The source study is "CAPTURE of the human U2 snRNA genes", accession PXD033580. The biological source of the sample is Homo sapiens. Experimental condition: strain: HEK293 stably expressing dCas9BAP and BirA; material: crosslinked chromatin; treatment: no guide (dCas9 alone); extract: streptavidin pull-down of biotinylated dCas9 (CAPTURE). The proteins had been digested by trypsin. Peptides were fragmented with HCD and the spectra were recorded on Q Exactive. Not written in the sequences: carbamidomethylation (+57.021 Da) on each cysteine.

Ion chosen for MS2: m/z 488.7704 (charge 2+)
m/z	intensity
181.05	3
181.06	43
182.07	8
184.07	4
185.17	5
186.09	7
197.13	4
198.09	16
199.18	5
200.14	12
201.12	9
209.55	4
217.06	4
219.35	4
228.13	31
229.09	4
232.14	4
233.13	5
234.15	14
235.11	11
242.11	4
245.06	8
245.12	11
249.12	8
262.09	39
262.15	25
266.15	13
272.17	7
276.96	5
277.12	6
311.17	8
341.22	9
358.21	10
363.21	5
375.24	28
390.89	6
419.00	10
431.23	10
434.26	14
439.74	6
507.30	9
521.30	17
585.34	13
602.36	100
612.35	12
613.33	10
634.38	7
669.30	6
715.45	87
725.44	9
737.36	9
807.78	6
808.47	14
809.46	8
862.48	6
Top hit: NM[Oxidation]INIISR
Reliability: 99%
Elemental formula: C40H73N13O13S; Monoisotopic mass: 975.5172 Da; Share of listed intensity explained: 54%; Bonds covered: 5 of 7; Protein's organism: Homo sapiens; Observed mass: 975.526 Da
Peak assignments:
181.05	3	none
181.06	43	none
182.07	8	none
184.07	4	none
185.17	5	none
186.09	7	none
197.13	4	none
198.09	16	b2-CH4SO
199.18	5	none
200.14	12	int IN-CO
201.12	9	int IS
209.55	4	none
217.06	4	none
219.35	4	none
228.13	31	int IN
229.09	4	none
232.14	4	none
233.13	5	none
234.15	14	none
235.11	11	none
242.11	4	none
245.06	8	b2-NH3
245.12	11	y2-NH3
249.12	8	none
262.09	39	b2
262.15	25	y2
266.15	13	none
272.17	7	none
276.96	5	none
277.12	6	none
311.17	8	b3-CH4SO
341.22	9	none
358.21	10	y3-NH3
363.21	5	none
375.24	28	y3
390.89	6	none
419.00	10	none
431.23	10	none
434.26	14	none
439.74	6	none
507.30	9	none
521.30	17	none
585.34	13	y5-NH3
602.36	100	y5
612.35	12	none
613.33	10	none
634.38	7	none
669.30	6	none
715.45	87	y6
725.44	9	none
737.36	9	none
807.78	6	none
808.47	14	none
809.46	8	none
862.48	6	y7